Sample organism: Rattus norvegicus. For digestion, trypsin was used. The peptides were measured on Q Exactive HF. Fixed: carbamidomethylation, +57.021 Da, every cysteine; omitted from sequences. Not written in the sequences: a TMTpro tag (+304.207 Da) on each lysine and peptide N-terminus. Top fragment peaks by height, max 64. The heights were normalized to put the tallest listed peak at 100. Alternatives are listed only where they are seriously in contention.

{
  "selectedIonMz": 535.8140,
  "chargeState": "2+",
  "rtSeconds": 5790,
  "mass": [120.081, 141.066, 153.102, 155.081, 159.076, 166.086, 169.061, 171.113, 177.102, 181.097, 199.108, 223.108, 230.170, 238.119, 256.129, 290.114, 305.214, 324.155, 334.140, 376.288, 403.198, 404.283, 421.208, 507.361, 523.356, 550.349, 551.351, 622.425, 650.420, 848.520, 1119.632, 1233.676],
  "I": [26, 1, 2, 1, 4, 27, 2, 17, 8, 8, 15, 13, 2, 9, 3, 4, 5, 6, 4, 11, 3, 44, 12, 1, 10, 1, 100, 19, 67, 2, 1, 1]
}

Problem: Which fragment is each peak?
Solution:
  166.09 y1+
  223.11 y2+
  324.16 y3+
  421.21 y4+
  404.28 b1+
  551.35 b2+
  650.42 b3+
  848.52 b5+
  403.20 y4-H2O+
  376.29 a1+
  523.36 a2+
  622.43 a3+
  141.07 int. TG-H2O
  159.08 int. TG
  171.11 int. PT-CO
  181.10 int. PT-H2O
  199.11 int. PT
  238.12 int. PTG-H2O
  256.13 int. PTG
  120.08 F immonium
  305.21 cleaved tag

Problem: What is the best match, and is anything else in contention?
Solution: VFVPTGF
Confidence in the match: near certain
Alternative assignments: none found

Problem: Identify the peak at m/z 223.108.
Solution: m/z: 223.108 | Ion: y2+ | Description: the last 2 residues (GF), charge 1+

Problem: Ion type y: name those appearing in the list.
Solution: y1, y2, y3 and y4.

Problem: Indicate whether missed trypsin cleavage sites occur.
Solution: There are none.

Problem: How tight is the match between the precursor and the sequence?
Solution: A theoretical m/z of 535.8139 puts the error at +0.2 ppm.